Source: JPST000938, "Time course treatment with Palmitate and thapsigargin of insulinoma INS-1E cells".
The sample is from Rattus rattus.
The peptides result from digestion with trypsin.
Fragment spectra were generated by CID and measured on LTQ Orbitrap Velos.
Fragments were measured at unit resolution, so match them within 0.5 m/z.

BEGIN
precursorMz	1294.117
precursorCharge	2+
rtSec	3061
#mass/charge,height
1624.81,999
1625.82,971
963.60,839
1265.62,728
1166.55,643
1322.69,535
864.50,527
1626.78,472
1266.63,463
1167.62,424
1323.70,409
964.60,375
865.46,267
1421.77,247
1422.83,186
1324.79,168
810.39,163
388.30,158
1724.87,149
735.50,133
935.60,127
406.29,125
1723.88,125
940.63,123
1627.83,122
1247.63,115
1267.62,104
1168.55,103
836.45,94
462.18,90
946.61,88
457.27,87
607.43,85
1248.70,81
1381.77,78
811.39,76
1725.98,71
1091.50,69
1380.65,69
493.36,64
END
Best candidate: [+304.2054]-TSNQEVPFDVPELW[+31.9898]FGDDR
Probability correct: 85%
Close rivals: anything else (confidence 15%)
Formula: C108[13C]7H167N28[15N]O39
Theoretical neutral mass: 2586.2181 Da
Matched intensity: 89%
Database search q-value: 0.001
Protein: Leucine-rich PPR motif-containing protein, mitochondrial (Lrpprc, Q5SGE0)
Annotation: y3-NH3+ = 388.30 | b1+ = 406.29 | y4+ = 462.18 | b2+ = 493.36 | b3+ = 607.43 | b4+ = 735.50 | y6-NH3+ = 810.39 | y6-NH3+ M+1 = 811.39 | a5+ = 836.45 | b5+ = 864.50 | b5+ M+1 = 865.46 | a6+ = 935.60 | y7+ = 940.63 | b6-NH3+ = 946.61 | b6+ = 963.60 | b6+ M+1 = 964.60 | y18++ = 1091.50 | y9+ = 1166.55 | y9+ M+1 = 1167.62 | y10-H2O+ = 1247.63 | y10-H2O+ M+1 = 1248.70 | y10+ = 1265.62 | y10+ M+1 = 1266.63 | b9+ = 1322.69 | b9+ M+1 = 1323.70 | y11+ = 1380.65 | b10+ = 1421.77 | b10+ M+1 = 1422.83 | y13+ = 1624.81 | y13+ M+1 = 1625.82 | y14+ = 1723.88 | y14+ M+1 = 1724.87